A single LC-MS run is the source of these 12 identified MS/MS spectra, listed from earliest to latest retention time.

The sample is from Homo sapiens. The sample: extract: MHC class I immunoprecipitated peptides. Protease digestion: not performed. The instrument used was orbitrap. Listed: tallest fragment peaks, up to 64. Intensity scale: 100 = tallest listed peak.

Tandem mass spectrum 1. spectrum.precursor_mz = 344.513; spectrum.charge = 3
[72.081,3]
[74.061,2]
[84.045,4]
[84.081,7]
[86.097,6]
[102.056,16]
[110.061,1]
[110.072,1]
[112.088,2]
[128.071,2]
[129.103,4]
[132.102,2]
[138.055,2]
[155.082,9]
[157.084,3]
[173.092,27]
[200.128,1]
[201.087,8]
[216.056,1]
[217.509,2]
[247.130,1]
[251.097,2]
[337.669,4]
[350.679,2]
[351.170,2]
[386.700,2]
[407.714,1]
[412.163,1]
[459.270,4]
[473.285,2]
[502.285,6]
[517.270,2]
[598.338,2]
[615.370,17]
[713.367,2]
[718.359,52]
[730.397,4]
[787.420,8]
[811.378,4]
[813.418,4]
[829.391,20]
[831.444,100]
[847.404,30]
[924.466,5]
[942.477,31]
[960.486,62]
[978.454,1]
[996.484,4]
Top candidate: AETDRGNRL
Match probability: 99%
Alternatives: n/a
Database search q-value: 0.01
Precursor neutral mass: 1030.517 Da
Residues whose order the peaks leave open: G6-R8
Explained peaks: imm(T) = 74.06 | imm(E-H2O) = 84.05 | imm(L/I) = 86.10 | imm(E) = 102.06 | imm(R-NH3) = 112.09 | y1 = 132.10 | a2 = 173.09 | b2 = 201.09 | y7-NH3 2+ = 407.71 | y4 = 459.27 | y5-NH3 = 598.34 | y5 = 615.37 | y6-NH3 = 713.37 | y6 = 730.40 | y7 = 831.44 | y8-H2O = 942.48 | y8 = 960.49

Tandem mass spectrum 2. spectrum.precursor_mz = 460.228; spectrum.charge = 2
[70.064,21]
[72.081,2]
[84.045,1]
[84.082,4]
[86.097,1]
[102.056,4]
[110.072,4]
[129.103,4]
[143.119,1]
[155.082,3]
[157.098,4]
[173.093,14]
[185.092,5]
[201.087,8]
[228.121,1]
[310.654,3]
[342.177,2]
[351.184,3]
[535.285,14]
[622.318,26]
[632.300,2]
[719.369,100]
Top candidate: AEPSSSRSV
Match probability: 90%
Alternatives: n/a
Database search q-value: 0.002
Precursor neutral mass: 918.441 Da
Residues whose order the peaks leave open: A1-E2, S5-V9
Explained peaks: imm(P) = 70.06 | imm(V) = 72.08 | imm(E-H2O) = 84.05 | imm(E) = 102.06 | PS-CO internal = 157.10 | a2 = 173.09 | PS internal = 185.09 | b2 = 201.09 | y7-H2O 2+ = 351.18 | y5 = 535.29 | y6 = 622.32 | y7 = 719.37

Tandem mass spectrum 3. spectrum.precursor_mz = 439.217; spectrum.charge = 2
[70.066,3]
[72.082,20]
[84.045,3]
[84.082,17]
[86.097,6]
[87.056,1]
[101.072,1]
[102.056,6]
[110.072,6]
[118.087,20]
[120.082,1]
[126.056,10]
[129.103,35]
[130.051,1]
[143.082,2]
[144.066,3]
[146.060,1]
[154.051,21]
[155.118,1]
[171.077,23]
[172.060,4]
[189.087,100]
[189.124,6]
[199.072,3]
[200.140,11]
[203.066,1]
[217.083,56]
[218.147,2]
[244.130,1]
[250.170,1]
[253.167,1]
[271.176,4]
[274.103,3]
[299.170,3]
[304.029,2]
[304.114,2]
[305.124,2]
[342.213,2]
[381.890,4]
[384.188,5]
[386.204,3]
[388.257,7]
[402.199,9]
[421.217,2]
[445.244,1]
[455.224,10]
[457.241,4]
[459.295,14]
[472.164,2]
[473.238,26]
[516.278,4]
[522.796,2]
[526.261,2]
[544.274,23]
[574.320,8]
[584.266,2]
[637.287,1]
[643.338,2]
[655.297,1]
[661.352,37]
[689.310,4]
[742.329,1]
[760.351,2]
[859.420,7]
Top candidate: SESDAKAAV
Match probability: 99%
Alternatives: n/a
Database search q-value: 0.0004
Precursor neutral mass: 876.419 Da
Residues whose order the peaks leave open: S1-E2, K6-A7
Explained peaks: imm(V) = 72.08 | imm(E-H2O) = 84.05 | imm(K-NH3) = 84.08 | imm(E) = 102.06 | y1 = 118.09 | AA internal = 143.08 | a2 = 189.09 | y2 = 189.12 | b2-H2O = 199.07 | AK internal = 200.14 | SD internal = 203.07 | b2 = 217.08 | AKA internal = 271.18 | SDA internal = 274.10 | b3 = 304.11 | AKAA internal = 342.21 | DAKA internal = 386.20 | y4 = 388.26 | SDAK internal = 402.20 | y5 = 459.30 | b5-H2O = 472.16 | y6 = 574.32 | y7-H2O = 643.34 | y7 = 661.35 | b7 = 689.31 | b8 = 760.35

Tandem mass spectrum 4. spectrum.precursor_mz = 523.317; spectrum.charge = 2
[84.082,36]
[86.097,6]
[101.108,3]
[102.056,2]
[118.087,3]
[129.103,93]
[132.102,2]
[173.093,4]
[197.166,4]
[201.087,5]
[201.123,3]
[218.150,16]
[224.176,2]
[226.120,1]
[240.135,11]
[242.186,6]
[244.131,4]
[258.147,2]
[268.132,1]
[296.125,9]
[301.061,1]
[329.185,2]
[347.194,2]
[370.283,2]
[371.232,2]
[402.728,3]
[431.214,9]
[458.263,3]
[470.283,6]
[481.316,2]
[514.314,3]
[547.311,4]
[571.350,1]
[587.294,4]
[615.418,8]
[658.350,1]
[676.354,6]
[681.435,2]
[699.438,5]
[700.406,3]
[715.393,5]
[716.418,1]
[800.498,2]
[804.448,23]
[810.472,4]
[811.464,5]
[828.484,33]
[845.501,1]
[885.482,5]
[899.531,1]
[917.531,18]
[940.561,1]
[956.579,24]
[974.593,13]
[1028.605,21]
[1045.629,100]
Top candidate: KLKESLEKA
Match probability: 99%
Alternatives: n/a
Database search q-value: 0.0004
Precursor neutral mass: 1044.619 Da
Residues whose order the peaks leave open: S5-L6
Explained peaks: imm(K-NH3) = 84.08 | imm(L/I) = 86.10 | a1 = 101.11 | imm(E) = 102.06 | y2-NH3 = 201.12 | y2 = 218.15 | b2-H2O = 224.18 | b2 = 242.19 | y3-H2O = 329.19 | y3 = 347.19 | b3 = 370.28 | LKE internal = 371.23 | y7 2+ = 402.73 | LKES internal = 458.26 | b8-NH3 2+ = 470.28 | b4-H2O = 481.32 | precursor-H2O 2+ = 514.31 | y5 = 547.31 | y6-H2O = 658.35 | y6 = 676.35 | b6-H2O = 681.44 | b6 = 699.44 | y7 = 804.45 | b7-H2O = 810.47 | b7-NH3 = 811.46 | b7 = 828.48 | y8-H2O = 899.53 | y8 = 917.53 | b8 = 956.58 | precursor = 1045.63

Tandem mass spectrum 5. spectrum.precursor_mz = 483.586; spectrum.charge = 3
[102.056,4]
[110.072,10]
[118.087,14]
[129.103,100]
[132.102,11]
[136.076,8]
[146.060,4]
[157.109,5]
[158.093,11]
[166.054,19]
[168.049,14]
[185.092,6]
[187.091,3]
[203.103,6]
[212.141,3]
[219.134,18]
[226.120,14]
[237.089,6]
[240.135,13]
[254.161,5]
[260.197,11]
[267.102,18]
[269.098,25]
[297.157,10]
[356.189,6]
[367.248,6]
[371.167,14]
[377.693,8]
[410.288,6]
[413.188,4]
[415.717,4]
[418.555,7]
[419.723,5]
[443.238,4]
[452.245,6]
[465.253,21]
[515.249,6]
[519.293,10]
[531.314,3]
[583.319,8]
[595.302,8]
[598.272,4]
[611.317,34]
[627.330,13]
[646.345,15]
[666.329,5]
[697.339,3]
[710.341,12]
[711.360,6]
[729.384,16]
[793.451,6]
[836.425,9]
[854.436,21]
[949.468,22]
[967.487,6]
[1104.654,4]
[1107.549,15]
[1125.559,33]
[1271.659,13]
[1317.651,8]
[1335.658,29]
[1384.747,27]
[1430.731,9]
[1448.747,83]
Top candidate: RPLDEKDTSM[Oxidation]KL
Match probability: 99%
Alternatives: n/a
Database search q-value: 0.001
Precursor neutral mass: 1447.736 Da
Residues whose order the peaks leave open: R1-P2, T8-M10
Explained peaks: imm(E) = 102.06 | y1 = 132.10 | b2 = 254.16 | y2 = 260.20 | b5-H2O 2+ = 297.16 | b3 = 367.25 | y7 2+ = 419.72 | y5-CH4SO = 531.31 | a5 = 583.32 | b5 = 611.32 | y6-CH4SO = 646.35 | y6 = 710.34 | b7-H2O = 836.43 | b7 = 854.44 | y8-H2O = 949.47 | y8 = 967.49 | b10-CH4SO = 1125.56 | b11 = 1317.65 | precursor = 1448.75

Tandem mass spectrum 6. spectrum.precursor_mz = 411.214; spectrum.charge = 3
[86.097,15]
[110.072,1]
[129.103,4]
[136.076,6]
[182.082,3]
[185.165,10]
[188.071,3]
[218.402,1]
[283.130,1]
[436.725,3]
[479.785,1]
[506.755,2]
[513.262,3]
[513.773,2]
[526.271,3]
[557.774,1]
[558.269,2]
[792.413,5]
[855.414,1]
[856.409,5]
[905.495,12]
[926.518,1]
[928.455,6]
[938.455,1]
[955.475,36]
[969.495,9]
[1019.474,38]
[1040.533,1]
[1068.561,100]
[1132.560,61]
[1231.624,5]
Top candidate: VIM[Oxidation]NRRYTY
Match probability: 99%
Alternatives: n/a
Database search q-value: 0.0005
Precursor neutral mass: 1230.620 Da
Residues whose order the peaks leave open: N4-Y7
Explained peaks: imm(L/I) = 86.10 | imm(Y) = 136.08 | y1 = 182.08 | a2 = 185.17 | y2 = 283.13 | y6 2+ = 436.73 | y8-H2O 2+ = 557.77 | y8-NH3 2+ = 558.27 | y6-NH3 = 855.41 | y7-CH4SO = 955.48 | y7 = 1019.47 | y8-CH4SO = 1068.56 | y8 = 1132.56 | precursor = 1231.62

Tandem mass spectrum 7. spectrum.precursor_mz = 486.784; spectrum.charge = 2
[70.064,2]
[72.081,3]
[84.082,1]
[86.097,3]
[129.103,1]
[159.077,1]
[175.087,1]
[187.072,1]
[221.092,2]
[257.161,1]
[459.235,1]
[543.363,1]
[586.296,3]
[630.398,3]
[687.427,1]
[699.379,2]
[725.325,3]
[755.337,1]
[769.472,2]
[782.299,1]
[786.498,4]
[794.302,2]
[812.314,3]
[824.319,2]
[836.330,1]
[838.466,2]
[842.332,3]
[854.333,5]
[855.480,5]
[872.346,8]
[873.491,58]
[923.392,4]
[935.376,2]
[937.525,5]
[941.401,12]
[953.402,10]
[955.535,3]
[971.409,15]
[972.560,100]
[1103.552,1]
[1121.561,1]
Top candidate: GERSGVIRV
Match probability: 90%
Alternatives: n/a
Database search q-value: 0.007
Precursor neutral mass: 971.553 Da
Residues whose order the peaks leave open: G1-E2, G5-V6
Explained peaks: imm(V) = 72.08 | imm(L/I) = 86.10 | a2 = 159.08 | b2 = 187.07 | y2-NH3 = 257.16 | y5 = 543.36 | b6 = 586.30 | y6 = 630.40 | b7 = 699.38 | y7-NH3 = 769.47 | y7 = 786.50 | b8-NH3 = 838.47 | b8 = 855.48 | precursor = 972.56

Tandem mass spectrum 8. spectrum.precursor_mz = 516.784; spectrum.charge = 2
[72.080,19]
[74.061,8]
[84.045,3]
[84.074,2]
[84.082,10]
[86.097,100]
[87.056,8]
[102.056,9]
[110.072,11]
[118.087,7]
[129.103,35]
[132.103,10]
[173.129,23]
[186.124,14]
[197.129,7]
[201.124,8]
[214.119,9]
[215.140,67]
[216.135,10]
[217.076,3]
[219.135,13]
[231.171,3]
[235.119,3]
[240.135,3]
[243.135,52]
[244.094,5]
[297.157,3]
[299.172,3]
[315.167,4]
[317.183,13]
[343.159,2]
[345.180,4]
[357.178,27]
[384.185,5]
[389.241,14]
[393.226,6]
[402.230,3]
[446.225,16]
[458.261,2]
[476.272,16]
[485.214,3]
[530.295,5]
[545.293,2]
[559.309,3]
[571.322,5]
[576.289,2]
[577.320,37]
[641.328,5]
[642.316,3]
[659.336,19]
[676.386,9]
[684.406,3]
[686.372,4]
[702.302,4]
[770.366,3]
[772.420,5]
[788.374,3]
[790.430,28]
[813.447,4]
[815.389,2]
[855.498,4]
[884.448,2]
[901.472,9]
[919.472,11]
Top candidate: LENVTSKEI
Match probability: 99%
Alternatives: n/a
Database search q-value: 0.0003
Precursor neutral mass: 1031.553 Da
Residues whose order the peaks leave open: none
Explained peaks: imm(V) = 72.08 | imm(T) = 74.06 | imm(E-H2O) = 84.05 | imm(K-NH3) = 84.08 | imm(L/I) = 86.10 | imm(N) = 87.06 | imm(E) = 102.06 | y1 = 132.10 | VT-CO internal = 173.13 | NV-CO internal = 186.12 | VT internal = 201.12 | NV internal = 214.12 | a2 = 215.14 | SK internal = 216.14 | b2 = 243.14 | EN internal = 244.09 | NVT-H2O internal = 297.16 | TSK-H2O internal = 299.17 | NVT internal = 315.17 | TSK internal = 317.18 | ENV internal = 343.16 | SKE internal = 345.18 | b3 = 357.18 | y3 = 389.24 | TSKE internal = 446.23 | y4-H2O = 458.26 | y4 = 476.27 | y5-H2O = 559.31 | y5 = 577.32 | y6 = 676.39 | b7 = 772.42 | y7 = 790.43 | b8-NH3 = 884.45 | b8 = 901.47 | y8 = 919.47

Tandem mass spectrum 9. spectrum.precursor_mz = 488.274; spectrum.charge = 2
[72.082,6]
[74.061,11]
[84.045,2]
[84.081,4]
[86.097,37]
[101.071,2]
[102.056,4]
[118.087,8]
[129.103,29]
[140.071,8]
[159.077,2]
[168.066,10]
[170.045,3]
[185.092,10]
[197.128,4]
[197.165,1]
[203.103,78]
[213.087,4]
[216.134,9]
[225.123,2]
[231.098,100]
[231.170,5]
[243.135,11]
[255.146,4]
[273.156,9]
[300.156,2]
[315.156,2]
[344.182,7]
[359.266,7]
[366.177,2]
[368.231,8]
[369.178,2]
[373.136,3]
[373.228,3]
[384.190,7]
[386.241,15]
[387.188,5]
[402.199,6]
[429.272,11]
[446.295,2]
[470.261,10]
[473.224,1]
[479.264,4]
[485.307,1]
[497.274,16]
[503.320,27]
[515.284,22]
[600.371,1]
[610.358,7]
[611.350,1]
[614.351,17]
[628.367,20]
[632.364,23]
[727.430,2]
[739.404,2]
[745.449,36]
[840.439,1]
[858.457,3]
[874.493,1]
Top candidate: TEIEGSKLV
Match probability: 99%
Alternatives: n/a
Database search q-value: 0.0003
Precursor neutral mass: 974.533 Da
Residues whose order the peaks leave open: none
Explained peaks: imm(V) = 72.08 | a1 = 74.06 | imm(E-H2O) = 84.05 | imm(K-NH3) = 84.08 | imm(L/I) = 86.10 | imm(E) = 102.06 | y1 = 118.09 | a2 = 203.10 | b2-H2O = 213.09 | SK internal = 216.13 | EI-H2O internal = 225.12 | b2 = 231.10 | y2 = 231.17 | EI internal = 243.14 | GSK-H2O internal = 255.15 | GSK internal = 273.16 | IEG internal = 300.16 | b3 = 344.18 | y3 = 359.27 | y7 2+ = 373.23 | GSKL internal = 386.24 | IEGS internal = 387.19 | EGSK internal = 402.20 | y4-NH3 = 429.27 | y4 = 446.30 | b4 = 473.22 | precursor-H2O 2+ = 479.26 | y5-H2O = 485.31 | y5 = 503.32 | y6-H2O = 614.35 | y6 = 632.36 | y7-H2O = 727.43 | y7 = 745.45 | b8 = 858.46 | y8 = 874.49

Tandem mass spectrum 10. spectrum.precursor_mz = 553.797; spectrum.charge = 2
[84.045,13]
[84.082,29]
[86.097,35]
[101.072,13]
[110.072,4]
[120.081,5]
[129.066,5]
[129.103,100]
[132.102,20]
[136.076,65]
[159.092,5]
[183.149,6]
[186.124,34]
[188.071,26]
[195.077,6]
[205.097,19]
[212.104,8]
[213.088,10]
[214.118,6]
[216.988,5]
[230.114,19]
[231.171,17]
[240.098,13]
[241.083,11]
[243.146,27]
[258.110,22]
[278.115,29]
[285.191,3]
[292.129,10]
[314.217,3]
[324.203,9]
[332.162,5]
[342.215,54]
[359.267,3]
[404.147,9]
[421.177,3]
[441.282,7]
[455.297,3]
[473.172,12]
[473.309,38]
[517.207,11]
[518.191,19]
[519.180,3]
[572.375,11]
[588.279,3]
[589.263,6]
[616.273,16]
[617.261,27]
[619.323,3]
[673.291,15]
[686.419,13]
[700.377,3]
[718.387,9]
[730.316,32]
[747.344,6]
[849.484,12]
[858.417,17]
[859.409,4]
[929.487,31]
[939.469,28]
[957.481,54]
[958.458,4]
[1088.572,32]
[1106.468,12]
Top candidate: QEYNVGGKVI
Match probability: 99%
Alternatives: n/a
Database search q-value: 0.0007
Precursor neutral mass: 1105.579 Da
Residues whose order the peaks leave open: Q1-E2
Explained peaks: imm(E-H2O) = 84.05 | imm(K-NH3) = 84.08 | imm(L/I) = 86.10 | a1 = 101.07 | y1 = 132.10 | imm(Y) = 136.08 | GK internal = 186.12 | NV internal = 214.12 | a2 = 230.11 | y2 = 231.17 | b2-H2O = 240.10 | b2-NH3 = 241.08 | GGK internal = 243.15 | b2 = 258.11 | YN internal = 278.12 | GKV internal = 285.19 | VGGK internal = 342.22 | y3 = 359.27 | b3-NH3 = 404.15 | b3 = 421.18 | y5 = 473.31 | b4-H2O = 517.21 | b4-NH3 = 518.19 | y6 = 572.38 | b5-H2O = 616.27 | b5-NH3 = 617.26 | b6-H2O = 673.29 | y7 = 686.42 | b7-H2O = 730.32 | y8 = 849.48 | b8-H2O = 858.42 | b9-H2O = 957.48 | b9-NH3 = 958.46

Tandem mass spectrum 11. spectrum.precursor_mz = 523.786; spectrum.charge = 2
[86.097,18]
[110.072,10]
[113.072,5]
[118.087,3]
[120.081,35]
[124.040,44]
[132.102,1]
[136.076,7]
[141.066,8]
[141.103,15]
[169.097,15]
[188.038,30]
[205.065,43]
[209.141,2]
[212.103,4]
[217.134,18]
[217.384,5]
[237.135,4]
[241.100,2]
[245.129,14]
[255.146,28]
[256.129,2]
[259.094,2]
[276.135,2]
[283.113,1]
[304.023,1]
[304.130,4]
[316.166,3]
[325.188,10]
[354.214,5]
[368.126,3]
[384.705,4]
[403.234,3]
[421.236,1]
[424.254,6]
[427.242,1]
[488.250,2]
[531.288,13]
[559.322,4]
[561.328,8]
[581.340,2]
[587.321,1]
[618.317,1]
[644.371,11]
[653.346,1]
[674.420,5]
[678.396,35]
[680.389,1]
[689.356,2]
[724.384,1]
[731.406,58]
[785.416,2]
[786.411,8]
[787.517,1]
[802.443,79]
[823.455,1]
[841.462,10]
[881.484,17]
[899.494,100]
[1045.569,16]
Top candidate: FPASLQRDL
Match probability: 99%
Alternatives: n/a
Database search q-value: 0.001
Precursor neutral mass: 1045.557 Da
Residues whose order the peaks leave open: R7-D8
Explained peaks: imm(L/I) = 86.10 | imm(F) = 120.08 | y1 = 132.10 | PA-CO internal = 141.10 | PA internal = 169.10 | a2 = 217.13 | b2 = 245.13 | PAS internal = 256.13 | b3 = 316.17 | y3 = 403.23 | y4 = 531.29 | y5 = 644.37 | y6 = 731.41 | y7-NH3 = 785.42 | y7 = 802.44 | y8-H2O = 881.48 | y8 = 899.49
Likely interfering peptide: GM[Oxidation]YPNLVHV (2+, m/z 523.26): y1 = 118.09 | b2 = 205.07 | y2 = 255.15 | y3 = 354.21 | b3 = 368.13 | y5 = 581.34 | y6 = 678.40 | y7 = 841.46

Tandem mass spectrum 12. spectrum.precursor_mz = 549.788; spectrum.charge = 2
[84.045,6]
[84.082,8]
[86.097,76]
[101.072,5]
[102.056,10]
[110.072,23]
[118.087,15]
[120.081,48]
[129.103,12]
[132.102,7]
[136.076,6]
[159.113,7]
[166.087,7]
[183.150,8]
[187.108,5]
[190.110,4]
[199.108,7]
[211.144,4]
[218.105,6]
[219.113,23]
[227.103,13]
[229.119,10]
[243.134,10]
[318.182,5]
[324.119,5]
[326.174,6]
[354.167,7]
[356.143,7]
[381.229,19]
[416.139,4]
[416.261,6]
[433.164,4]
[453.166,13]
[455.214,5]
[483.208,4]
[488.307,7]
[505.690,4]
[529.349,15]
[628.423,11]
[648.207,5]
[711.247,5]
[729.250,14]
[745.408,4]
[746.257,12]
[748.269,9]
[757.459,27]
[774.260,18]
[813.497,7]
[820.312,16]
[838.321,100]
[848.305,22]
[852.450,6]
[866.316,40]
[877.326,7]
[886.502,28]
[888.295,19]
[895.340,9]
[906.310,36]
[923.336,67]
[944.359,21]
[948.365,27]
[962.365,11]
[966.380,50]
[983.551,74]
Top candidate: [Gln->pyro-Glu]-QEIEQKLEV
Match probability: 90%
Alternatives: n/a
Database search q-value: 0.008
Precursor neutral mass: 1097.561 Da
Residues whose order the peaks leave open: Q1-I3, K6-L7
Explained peaks: a1 = 84.05 | imm(K-NH3) = 84.08 | imm(L/I) = 86.10 | imm(Q) = 101.07 | imm(E) = 102.06 | y1 = 118.09 | y2-H2O = 229.12 | a3 = 326.17 | b3 = 354.17 | a4 = 455.21 | b4 = 483.21 | y4 = 488.31 | y6 = 745.41 | b7 = 852.45